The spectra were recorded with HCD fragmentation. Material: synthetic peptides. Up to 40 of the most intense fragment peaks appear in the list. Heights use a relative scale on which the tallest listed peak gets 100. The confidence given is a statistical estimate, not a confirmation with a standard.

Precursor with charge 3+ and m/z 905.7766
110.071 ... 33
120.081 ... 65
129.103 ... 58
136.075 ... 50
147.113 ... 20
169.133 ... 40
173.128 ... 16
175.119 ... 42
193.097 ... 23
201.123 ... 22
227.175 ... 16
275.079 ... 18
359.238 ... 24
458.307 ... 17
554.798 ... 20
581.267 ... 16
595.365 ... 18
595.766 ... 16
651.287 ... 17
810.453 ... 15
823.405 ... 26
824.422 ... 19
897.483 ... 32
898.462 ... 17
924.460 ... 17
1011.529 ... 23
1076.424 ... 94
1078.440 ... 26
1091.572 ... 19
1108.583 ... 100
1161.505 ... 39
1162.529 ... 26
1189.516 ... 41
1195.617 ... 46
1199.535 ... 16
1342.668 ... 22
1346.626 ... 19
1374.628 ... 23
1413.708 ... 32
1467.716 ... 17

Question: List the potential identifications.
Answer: GYFRDYC[Carbamidomethyl]NIIAFSPNSTNHVALR 0.99

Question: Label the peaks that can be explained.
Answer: imm(H) at 110.07, imm(F) at 120.08, imm(Y) at 136.08, y1 at 175.12, a2 at 193.10, int. II at 227.18, int. C[Carbamidomethyl]N at 275.08, y3 at 359.24, y4 at 458.31, y10++ at 554.80, y5 at 595.37, int. PNSTNH at 651.29, y7 at 810.45, y8 at 897.48, y9 at 1011.53, b8 at 1076.42, y10-NH3 at 1091.57, y10 at 1108.58, a9 at 1161.51, b9 at 1189.52, y11 at 1195.62, y12 at 1342.67, y13 at 1413.71

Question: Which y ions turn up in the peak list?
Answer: y1, y3, y4, y5, y7, y8, y9, y10, y11, y12 and y13.

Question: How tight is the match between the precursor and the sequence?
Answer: The error is +2.1 ppm relative to the theoretical m/z of 905.7747.